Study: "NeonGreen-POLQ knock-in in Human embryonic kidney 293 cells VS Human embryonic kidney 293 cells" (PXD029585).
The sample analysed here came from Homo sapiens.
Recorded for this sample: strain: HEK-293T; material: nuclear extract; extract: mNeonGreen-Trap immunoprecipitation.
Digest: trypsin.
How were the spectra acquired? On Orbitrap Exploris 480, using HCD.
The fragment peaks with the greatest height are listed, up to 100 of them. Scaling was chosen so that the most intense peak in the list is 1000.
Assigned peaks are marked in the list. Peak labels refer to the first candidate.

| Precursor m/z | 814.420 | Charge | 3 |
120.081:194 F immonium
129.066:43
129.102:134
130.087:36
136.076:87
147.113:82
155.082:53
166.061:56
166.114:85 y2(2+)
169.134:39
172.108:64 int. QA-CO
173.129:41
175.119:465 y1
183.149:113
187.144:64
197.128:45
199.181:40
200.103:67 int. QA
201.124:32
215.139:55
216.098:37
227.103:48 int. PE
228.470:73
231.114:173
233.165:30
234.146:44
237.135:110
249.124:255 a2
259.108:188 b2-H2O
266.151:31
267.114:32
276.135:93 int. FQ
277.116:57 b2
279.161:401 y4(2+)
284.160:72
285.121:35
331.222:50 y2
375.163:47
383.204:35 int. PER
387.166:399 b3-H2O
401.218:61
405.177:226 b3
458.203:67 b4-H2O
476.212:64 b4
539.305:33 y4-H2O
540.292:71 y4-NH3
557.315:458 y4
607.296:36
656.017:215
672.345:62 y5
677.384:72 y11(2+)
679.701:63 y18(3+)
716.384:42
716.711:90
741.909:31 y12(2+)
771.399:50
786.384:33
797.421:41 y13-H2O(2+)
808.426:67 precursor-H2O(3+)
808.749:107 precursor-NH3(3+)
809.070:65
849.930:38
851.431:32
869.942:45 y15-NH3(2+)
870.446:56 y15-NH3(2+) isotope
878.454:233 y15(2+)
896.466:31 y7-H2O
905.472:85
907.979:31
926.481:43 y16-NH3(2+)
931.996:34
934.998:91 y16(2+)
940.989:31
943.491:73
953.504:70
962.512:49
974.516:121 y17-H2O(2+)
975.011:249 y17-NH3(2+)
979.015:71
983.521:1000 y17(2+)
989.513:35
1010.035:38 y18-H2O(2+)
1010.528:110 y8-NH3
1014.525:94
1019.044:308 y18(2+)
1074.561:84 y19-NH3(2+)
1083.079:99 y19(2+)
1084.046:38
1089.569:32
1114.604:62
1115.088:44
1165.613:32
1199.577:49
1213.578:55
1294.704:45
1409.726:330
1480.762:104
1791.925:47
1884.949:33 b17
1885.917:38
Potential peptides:
#1 EFQAPIGSEEGLRLLEDPERR [99%]
Intensity explained: 63% | Bond coverage: 11 of 20 | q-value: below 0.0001 | Protein: Exonuclease 3'-5' domain-containing protein 2 (EXD2, Q9NVH0) | Observed mass: 2440.238 Da